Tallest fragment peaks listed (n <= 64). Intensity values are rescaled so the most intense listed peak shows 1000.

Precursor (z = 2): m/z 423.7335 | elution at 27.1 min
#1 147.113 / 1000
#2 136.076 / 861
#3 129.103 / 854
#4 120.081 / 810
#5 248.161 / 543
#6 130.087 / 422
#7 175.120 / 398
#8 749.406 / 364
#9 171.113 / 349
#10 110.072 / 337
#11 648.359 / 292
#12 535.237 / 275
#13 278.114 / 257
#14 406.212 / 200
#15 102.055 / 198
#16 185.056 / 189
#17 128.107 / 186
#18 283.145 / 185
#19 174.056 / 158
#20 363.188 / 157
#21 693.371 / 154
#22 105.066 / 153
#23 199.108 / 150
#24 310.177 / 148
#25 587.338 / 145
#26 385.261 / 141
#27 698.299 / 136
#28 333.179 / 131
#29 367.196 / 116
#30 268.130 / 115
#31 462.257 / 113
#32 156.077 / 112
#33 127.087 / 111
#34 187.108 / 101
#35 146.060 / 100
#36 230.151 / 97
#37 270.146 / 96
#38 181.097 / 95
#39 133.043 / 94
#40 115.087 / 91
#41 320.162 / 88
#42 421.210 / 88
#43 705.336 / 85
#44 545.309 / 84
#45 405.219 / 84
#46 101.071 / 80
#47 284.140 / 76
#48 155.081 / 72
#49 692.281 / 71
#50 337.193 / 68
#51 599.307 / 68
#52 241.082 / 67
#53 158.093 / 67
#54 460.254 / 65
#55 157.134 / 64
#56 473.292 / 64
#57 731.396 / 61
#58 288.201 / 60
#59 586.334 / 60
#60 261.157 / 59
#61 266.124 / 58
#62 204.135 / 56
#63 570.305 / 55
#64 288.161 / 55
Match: PTSVVDTK - very high, 99%
PTMs: none
Calculated mass: 845.4494 Da
Precursor mass error: +3.5 ppm
Explained intensity: 40%
Cleavages seen: 6 of 7
Protein's organism: Bombyx mori
Specificity: one end was not made by the enzyme
Peak labels:
#1 147.113 / 1000 y1
#2 136.076 / 861 ?
#3 129.103 / 854 y1-H2O
#4 120.081 / 810 ?
#5 248.161 / 543 y2
#6 130.087 / 422 y1-NH3
#7 175.120 / 398 ?
#8 749.406 / 364 y7
#9 171.113 / 349 a2
#10 110.072 / 337 ?
#11 648.359 / 292 y6
#12 535.237 / 275 ?
#13 278.114 / 257 ?
#14 406.212 / 200 ?
#15 102.055 / 198 ?
#16 185.056 / 189 ?
#17 128.107 / 186 ?
#18 283.145 / 185 ?
#19 174.056 / 158 ?
#20 363.188 / 157 y3
#21 693.371 / 154 ?
#22 105.066 / 153 ?
#23 199.108 / 150 b2
#24 310.177 / 148 ?
#25 587.338 / 145 ?
#26 385.261 / 141 ?
#27 698.299 / 136 ?
#28 333.179 / 131 ?
#29 367.196 / 116 b4-H2O
#30 268.130 / 115 b3-H2O
#31 462.257 / 113 y4
#32 156.077 / 112 ?
#33 127.087 / 111 ?
#34 187.108 / 101 ?
#35 146.060 / 100 ?
#36 230.151 / 97 y2-H2O
#37 270.146 / 96 ?
#38 181.097 / 95 b2-H2O
#39 133.043 / 94 ?
#40 115.087 / 91 ?
#41 320.162 / 88 ?
#42 421.210 / 88 ?
#43 705.336 / 85 ?
#44 545.309 / 84 ?
#45 405.219 / 84 ?
#46 101.071 / 80 ?
#47 284.140 / 76 ?
#48 155.081 / 72 ?
#49 692.281 / 71 ?
#50 337.193 / 68 ?
#51 599.307 / 68 b6
#52 241.082 / 67 ?
#53 158.093 / 67 ?
#54 460.254 / 65 ?
#55 157.134 / 64 ?
#56 473.292 / 64 ?
#57 731.396 / 61 y7-H2O
#58 288.201 / 60 ?
#59 586.334 / 60 ?
#60 261.157 / 59 ?
#61 266.124 / 58 ?
#62 204.135 / 56 ?
#63 570.305 / 55 ?
#64 288.161 / 55 ?

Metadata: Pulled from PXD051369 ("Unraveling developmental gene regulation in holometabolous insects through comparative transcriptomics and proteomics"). The sample comes from Bombyx mori. Experimental condition: material: whole animal; time: pupa, day 3 post-pupation; stage: pupa. Proteolysis: trypsin. The fragmentation method was HCD, and the measurements were made on Orbitrap Exploris 480.